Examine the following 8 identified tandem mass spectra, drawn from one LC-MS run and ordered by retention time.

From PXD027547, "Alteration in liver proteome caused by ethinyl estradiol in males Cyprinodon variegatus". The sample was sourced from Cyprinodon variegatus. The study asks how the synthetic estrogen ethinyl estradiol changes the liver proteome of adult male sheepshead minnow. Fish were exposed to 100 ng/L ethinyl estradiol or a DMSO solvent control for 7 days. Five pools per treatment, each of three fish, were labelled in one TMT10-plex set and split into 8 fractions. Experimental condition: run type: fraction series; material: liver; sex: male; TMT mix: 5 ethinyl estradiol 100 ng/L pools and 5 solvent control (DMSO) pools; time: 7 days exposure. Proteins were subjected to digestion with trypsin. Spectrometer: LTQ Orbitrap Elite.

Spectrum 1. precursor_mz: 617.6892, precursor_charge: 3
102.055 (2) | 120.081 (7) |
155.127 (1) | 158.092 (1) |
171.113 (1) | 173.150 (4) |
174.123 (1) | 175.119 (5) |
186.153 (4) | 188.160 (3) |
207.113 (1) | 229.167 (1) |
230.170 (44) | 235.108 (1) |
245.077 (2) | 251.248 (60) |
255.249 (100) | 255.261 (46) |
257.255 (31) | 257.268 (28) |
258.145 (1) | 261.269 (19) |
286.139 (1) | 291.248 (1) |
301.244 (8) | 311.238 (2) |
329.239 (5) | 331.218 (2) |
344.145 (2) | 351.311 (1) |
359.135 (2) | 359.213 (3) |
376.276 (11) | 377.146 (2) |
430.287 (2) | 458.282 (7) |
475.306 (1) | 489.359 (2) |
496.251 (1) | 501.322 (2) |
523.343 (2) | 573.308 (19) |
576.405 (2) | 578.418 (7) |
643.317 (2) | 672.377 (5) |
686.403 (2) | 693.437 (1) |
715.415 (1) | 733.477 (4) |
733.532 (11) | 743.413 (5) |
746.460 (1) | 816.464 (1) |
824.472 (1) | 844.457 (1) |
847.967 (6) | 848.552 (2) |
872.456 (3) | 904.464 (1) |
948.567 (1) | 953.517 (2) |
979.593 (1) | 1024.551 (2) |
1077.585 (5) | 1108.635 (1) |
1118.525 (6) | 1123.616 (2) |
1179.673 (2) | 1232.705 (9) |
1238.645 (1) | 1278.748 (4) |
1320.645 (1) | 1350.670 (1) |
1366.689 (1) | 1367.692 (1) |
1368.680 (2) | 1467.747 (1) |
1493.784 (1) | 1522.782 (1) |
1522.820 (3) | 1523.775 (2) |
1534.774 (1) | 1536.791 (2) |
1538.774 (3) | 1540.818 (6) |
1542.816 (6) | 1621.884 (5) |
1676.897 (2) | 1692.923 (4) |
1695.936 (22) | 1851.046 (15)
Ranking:
- [+229.1629]-VEDVAEMDK[+229.1629]K[+229.1629]	very high, 99%
Identified fragments: intact tag = 230.170; b3 = 573.308; precursor = 1851.046; y1 = 376.276; y2 = 733.532; a1 = 301.244; b2 = 458.282; b8 = 1118.525; b1 = 329.239; b5 = 743.413; b4 = 672.377; y7 = 1278.748; y9 = 1522.820; b6 = 872.456; y6 = 1179.673; a2 = 430.287; immonium E = 102.055; y5 = 1108.635; y4 = 979.593; a5 = 715.415; a6 = 844.457

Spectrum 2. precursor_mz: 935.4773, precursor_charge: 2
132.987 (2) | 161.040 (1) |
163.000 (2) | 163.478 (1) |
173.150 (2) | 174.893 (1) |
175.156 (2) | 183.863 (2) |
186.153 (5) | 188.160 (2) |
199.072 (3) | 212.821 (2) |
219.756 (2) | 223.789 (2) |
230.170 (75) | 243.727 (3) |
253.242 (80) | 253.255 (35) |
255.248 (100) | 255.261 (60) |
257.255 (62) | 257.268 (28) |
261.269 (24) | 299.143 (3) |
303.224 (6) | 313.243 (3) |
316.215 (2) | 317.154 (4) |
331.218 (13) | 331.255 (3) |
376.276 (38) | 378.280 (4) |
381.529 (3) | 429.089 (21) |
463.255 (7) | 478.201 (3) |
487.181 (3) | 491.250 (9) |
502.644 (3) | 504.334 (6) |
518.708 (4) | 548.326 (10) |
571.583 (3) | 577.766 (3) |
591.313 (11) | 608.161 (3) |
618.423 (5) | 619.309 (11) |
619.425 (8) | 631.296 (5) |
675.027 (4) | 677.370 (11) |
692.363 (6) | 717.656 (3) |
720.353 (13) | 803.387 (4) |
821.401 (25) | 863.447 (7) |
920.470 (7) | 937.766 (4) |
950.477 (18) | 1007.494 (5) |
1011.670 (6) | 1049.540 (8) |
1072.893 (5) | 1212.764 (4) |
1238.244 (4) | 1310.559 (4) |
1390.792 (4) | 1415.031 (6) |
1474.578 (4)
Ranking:
- [+229.1629]-TC[+57.0215]QTTVSWEGDK[+229.1629]	very high, 99%
Identified fragments: intact tag = 230.170; y1 = 376.276; b5 = 821.401; y6 = 950.477; b4 = 720.353; b1 = 331.218; b3 = 619.309; a3 = 591.313; y4 = 677.370; y3 = 548.326; b2 = 491.250; y7 = 1049.540; b6 = 920.470; a2 = 463.255; y5 = 863.447; a1 = 303.224; a4 = 692.363; b7 = 1007.494; b5-H2O = 803.387

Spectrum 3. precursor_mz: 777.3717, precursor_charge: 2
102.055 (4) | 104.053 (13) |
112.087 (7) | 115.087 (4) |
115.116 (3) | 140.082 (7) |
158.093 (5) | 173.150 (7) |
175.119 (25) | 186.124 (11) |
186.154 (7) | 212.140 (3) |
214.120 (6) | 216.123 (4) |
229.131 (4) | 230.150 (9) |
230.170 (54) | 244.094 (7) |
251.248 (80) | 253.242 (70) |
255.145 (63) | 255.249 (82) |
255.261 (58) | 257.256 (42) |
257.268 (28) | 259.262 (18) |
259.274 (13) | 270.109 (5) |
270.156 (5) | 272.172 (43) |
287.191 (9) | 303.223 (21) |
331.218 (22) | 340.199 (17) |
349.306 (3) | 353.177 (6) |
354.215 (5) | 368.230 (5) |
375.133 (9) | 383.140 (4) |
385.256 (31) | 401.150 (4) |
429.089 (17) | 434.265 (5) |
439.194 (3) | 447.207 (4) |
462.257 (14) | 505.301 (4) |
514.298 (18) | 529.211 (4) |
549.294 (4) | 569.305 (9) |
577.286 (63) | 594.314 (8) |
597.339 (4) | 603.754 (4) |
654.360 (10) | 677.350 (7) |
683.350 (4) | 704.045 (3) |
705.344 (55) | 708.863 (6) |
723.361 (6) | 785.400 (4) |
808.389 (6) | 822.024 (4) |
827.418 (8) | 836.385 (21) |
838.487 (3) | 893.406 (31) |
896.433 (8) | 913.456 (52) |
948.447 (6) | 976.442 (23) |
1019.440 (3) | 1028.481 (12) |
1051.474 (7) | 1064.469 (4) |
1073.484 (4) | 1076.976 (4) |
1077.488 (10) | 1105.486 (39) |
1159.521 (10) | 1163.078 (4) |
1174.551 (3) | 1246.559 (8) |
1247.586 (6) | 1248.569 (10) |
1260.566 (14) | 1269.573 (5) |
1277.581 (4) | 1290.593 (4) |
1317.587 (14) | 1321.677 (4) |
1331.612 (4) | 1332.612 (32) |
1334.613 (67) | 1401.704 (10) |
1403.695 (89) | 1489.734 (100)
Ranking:
- [+229.1629]-TMDQMGM[+15.9949]EIPR	very high, 99%
Identified fragments: y2-NH3 = 255.145; b3 = 577.286; b4 = 705.344; intact tag = 230.170; y8-CH4SO = 913.456; y2 = 272.172; b8-CH4SO = 1105.486; b6 = 893.406; y3 = 385.256; y1 = 175.119; b7-CH4SO = 976.442; b1 = 331.218; a1 = 303.223; b5 = 836.385; y4 = 514.298; b2 = 462.257; immonium M = 104.053; y9-CH4SO = 1028.481; y10-CH4SO = 1159.521; y6-CH4SO = 654.360; internal-MDQ = 375.133; a4 = 677.350; immonium R-NH3 = 112.087; a5 = 808.389; y1-NH3 = 158.093; y3-NH3 = 368.230; a2 = 434.265; y5-CH4SO = 597.339; y7-CH4SO = 785.400; a3 = 549.294; immonium E = 102.055; y10-NH3++ = 603.754

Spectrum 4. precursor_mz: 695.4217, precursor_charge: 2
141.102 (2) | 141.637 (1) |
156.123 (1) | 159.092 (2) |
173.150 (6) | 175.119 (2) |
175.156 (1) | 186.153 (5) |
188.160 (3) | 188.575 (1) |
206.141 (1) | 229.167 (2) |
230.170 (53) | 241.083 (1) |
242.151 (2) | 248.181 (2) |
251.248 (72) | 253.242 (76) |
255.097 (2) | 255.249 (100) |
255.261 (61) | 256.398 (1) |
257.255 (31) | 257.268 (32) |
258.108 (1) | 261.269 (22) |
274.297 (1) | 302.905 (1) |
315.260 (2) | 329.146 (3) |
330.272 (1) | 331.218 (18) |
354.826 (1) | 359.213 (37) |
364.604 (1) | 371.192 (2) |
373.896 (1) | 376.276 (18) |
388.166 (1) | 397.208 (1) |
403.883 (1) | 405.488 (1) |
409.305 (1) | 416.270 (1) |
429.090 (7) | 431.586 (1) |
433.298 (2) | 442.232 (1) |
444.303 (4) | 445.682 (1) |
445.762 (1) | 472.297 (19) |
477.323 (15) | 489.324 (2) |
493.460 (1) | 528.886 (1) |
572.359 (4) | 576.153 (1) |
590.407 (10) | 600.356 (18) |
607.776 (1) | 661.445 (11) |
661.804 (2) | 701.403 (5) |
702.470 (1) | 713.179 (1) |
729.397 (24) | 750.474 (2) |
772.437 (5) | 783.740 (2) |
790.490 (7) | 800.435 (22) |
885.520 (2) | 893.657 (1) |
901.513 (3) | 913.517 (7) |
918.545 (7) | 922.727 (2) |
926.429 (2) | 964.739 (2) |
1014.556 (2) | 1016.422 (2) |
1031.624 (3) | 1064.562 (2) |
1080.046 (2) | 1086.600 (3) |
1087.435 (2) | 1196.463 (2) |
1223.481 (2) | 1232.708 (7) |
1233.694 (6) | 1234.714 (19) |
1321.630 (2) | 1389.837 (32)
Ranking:
- [+229.1629]-ELQEALTK[+229.1629]	very high, 99%
Identified fragments: intact tag = 230.170; b1 = 359.213; precursor = 1389.837; b4 = 729.397; b5 = 800.435; b2 = 472.297; a1 = 331.218; b3 = 600.356; y1 = 376.276; y2 = 477.323; y4 = 661.445; y3 = 590.407; y6 = 918.545; y5 = 790.490; b6 = 913.517; a4 = 701.403; a5 = 772.437; a2 = 444.303; a3 = 572.359; y6-NH3 = 901.513; y7 = 1031.624; internal-QEA = 329.146; a6 = 885.520; internal-LQE = 371.192; internal-LQEA = 442.232

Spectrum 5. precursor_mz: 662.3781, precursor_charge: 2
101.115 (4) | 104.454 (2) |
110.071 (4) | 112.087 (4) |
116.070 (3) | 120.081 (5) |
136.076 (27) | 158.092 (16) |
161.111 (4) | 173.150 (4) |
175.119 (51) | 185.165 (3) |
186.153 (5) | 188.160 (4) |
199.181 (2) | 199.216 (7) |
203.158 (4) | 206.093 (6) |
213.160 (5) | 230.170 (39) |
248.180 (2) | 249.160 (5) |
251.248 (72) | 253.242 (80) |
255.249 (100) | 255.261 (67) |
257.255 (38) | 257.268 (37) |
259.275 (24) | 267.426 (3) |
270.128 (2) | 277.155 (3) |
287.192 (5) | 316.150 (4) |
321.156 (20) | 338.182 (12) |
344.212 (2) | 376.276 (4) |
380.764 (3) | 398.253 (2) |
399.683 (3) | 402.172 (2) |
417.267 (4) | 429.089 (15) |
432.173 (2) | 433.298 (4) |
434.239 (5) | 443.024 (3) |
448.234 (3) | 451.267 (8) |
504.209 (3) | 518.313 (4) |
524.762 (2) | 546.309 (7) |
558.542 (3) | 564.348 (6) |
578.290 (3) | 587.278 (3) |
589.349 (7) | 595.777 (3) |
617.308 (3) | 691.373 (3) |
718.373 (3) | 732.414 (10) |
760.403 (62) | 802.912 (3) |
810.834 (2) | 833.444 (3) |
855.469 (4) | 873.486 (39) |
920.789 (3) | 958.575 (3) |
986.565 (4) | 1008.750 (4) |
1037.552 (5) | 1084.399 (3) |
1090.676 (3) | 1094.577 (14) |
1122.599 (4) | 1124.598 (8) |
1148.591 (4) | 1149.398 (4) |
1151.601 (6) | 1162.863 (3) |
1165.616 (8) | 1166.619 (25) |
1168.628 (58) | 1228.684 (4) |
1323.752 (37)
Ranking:
- [+229.1629]-GGTTDVLLYR	very high, 99%
Identified fragments: b6 = 760.403; y1 = 175.119; intact tag = 230.170; b7 = 873.486; precursor = 1323.752; immonium Y = 136.076; y2-NH3 = 321.156; y1-NH3 = 158.092; y2 = 338.182; y3 = 451.267; b4 = 546.309; y4 = 564.348; b1 = 287.192; y3-NH3 = 434.239; y9 = 1037.552; internal-TDV = 316.150; immonium R-NH3 = 112.087; a4 = 518.313; a3 = 417.267; b7-H2O = 855.469; b8 = 986.565; a8 = 958.575; b2 = 344.212

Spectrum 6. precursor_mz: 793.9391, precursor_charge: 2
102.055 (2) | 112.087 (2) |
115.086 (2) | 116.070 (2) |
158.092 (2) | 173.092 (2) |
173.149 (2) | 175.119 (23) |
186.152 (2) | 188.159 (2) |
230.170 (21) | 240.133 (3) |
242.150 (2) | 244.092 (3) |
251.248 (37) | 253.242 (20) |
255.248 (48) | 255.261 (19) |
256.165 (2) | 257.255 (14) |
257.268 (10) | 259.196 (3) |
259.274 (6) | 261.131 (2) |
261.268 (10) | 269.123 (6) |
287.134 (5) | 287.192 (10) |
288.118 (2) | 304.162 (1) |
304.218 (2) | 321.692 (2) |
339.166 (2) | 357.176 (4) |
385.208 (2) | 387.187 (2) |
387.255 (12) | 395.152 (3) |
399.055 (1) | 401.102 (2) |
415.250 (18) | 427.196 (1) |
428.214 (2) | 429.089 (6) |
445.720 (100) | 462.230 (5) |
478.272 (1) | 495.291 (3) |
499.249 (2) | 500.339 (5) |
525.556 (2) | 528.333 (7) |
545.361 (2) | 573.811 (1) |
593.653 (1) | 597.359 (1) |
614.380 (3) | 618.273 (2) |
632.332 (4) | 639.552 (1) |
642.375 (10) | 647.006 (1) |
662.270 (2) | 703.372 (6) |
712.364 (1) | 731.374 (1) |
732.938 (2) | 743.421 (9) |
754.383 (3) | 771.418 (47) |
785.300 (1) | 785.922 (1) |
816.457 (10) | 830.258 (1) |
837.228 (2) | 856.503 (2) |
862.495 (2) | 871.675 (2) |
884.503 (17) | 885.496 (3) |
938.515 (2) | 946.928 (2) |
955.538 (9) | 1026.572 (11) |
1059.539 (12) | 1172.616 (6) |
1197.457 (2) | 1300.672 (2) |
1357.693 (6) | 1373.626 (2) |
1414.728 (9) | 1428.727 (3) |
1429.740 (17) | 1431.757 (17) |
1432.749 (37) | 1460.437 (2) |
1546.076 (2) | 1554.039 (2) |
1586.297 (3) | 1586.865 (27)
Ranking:
- [+229.1629]-GQLNELAAVSAER	very high, 99%
Identified fragments: b5 = 771.418; precursor = 1586.865; y1 = 175.119; intact tag = 230.170; b2 = 415.250; b6 = 884.503; y10 = 1059.539; a2 = 387.255; b8 = 1026.572; b4 = 642.375; b1 = 287.192; y8 = 816.457; a5 = 743.421; b7 = 955.538; b3 = 528.333; y7 = 703.372; y11 = 1172.616; y2-NH3 = 287.134; a3 = 500.339; y4 = 462.230; y6 = 632.332; internal-LNE = 357.176; a1 = 259.196; b5-NH3 = 754.383; a4 = 614.380; immonium E = 102.055; y1-NH3 = 158.092; y12 = 1300.672; internal-NELA = 428.214; a6 = 856.503; internal-LNE-H2O = 339.166; internal-VSAE = 387.187; internal-LAA = 256.165; immonium R-NH3 = 112.087; internal-AAV = 242.150; internal-SAE = 288.118; b7-NH3 = 938.515; internal-ELAA = 385.208; y2 = 304.162

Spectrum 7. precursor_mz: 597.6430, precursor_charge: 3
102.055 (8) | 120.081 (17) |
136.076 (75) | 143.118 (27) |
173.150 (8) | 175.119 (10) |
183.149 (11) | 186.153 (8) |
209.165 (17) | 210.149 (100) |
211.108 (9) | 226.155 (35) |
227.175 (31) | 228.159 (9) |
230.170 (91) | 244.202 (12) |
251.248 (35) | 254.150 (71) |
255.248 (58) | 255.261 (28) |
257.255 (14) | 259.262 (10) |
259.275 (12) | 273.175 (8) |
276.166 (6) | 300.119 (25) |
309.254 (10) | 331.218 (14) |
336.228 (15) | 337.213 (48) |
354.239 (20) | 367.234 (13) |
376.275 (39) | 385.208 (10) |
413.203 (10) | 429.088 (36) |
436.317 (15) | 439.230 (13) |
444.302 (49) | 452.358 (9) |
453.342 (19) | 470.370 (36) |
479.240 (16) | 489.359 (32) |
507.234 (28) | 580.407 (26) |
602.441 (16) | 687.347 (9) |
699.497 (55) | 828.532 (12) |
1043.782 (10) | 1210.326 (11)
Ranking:
- [+229.1629]-TIPVDGEYFTYTR	high, 90%
Identified fragments: intact tag = 230.170; immonium Y = 136.076; b2 = 444.302; immonium F = 120.081; b1 = 331.218; y3 = 439.230; y1 = 175.119; y5 = 687.347; immonium E = 102.055; y2 = 276.166

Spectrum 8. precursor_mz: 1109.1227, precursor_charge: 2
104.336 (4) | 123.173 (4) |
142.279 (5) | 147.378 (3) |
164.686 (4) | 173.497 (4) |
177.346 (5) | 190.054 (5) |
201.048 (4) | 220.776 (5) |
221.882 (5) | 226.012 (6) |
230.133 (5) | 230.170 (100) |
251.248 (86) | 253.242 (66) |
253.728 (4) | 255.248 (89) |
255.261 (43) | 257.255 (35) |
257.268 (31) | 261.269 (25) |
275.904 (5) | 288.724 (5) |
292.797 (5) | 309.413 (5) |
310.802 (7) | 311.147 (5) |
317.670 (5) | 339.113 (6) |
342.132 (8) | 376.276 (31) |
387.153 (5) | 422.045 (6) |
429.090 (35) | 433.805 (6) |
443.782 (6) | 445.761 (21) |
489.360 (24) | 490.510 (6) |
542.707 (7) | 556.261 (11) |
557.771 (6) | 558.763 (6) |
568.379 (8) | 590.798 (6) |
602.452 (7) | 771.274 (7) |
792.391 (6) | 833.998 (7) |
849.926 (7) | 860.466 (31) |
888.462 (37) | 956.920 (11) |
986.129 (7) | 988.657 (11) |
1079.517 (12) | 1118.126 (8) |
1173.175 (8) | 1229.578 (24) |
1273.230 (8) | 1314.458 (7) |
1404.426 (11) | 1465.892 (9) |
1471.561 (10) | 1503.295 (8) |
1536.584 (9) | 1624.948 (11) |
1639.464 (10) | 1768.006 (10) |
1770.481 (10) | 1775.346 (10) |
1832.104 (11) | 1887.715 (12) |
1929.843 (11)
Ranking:
- [+42.0106]-ASGGESK[+229.1629]PEDLTTAILK[+229.1629]	high, 90%
Identified fragments: intact tag = 230.170; b7 = 888.462; a7 = 860.466; y1 = 376.276; b10 = 1229.578; y2 = 489.360; y7 = 988.657